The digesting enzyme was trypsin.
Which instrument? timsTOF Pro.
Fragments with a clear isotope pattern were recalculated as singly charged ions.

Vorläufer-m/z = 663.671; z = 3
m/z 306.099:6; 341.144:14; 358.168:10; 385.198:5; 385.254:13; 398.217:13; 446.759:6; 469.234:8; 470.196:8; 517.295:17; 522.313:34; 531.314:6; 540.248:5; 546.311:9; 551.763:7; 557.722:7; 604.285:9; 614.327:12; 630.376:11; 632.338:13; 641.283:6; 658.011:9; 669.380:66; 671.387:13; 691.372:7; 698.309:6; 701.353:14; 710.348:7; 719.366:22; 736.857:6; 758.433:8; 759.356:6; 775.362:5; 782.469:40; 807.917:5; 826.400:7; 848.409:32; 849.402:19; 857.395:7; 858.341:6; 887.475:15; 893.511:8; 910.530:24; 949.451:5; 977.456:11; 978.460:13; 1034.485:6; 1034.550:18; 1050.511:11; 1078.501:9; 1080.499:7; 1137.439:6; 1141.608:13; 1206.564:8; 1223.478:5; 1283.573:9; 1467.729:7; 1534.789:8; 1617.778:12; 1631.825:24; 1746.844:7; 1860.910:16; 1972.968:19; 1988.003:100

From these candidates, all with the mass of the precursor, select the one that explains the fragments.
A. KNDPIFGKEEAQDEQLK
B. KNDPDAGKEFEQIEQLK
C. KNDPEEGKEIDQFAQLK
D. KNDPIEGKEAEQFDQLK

Candidate B.

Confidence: 99%
Assigned peaks:
341.144  b3-NH3
358.168  b3
517.295  y4
551.763  b10^2
630.376  y5
641.283  b6
698.309  b7
736.857  b13^2
758.433  y6
807.917  y14-NH3^2
826.400  b8
887.475  y7
1034.550  y8
1534.789  y13
1631.825  y14
1746.844  y15
1860.910  y16